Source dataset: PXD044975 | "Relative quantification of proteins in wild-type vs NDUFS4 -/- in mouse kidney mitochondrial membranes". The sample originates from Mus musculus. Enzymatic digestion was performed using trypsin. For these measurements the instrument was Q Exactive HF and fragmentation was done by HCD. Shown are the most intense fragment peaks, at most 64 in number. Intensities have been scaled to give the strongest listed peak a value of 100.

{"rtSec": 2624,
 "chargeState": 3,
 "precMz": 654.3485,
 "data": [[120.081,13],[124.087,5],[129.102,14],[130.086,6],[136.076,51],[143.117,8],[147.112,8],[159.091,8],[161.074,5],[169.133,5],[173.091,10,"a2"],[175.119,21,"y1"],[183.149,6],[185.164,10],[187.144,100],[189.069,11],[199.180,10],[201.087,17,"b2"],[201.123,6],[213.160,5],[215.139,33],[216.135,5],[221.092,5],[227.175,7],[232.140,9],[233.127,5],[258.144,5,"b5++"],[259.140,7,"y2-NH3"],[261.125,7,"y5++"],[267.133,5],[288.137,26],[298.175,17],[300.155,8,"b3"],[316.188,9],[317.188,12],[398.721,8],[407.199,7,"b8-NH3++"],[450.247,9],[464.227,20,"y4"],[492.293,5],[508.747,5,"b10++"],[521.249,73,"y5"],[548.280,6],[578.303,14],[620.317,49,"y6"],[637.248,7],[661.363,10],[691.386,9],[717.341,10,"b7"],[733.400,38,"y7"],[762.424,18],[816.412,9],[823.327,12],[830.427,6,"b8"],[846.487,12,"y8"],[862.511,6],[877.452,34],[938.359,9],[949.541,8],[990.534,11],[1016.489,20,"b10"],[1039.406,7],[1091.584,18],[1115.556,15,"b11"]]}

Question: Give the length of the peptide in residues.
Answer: 19 amino acid residues.

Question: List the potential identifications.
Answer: AEVSKSDIGEVILVGGMTR (99%)